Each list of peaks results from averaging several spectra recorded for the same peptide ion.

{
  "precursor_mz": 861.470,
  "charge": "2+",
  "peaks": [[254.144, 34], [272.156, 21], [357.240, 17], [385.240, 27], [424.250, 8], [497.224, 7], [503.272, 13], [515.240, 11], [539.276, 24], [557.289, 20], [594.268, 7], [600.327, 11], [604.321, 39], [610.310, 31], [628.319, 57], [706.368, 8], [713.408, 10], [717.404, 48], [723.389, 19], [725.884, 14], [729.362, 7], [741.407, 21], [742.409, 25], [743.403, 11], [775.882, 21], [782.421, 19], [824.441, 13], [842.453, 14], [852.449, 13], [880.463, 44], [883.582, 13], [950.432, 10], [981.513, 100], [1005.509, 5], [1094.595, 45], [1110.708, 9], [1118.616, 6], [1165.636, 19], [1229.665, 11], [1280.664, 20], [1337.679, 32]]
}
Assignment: ASLLGDAITYITDLQK 99%
Modified residues: none | Monoisotopic mass: 1720.9247 Da | Share of listed intensity explained: 84%
Fragment annotation: y8 (981.513); b7 (628.319); y6 (717.404); y9 (1094.595); y7 (880.463); y5 (604.321); b3-H2O (254.144); y12 (1337.679); b7-H2O (610.310); b4 (385.240); b6-H2O (539.276); b3 (272.156); b8 (741.407); y11 (1280.664); b6 (557.289); y10 (1165.636); b8-H2O (723.389); y14++ (782.421); a4 (357.240); b9 (842.453); y13++ (725.884); y4 (503.272); prec-H2O++ (852.449); b9-H2O (824.441); a7 (600.327); a8 (713.408); b5-H2O (424.250); b11 (1118.616); b10 (1005.509)

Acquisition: Sample source (organism): Zea mays. Fragmentation was carried out by CID.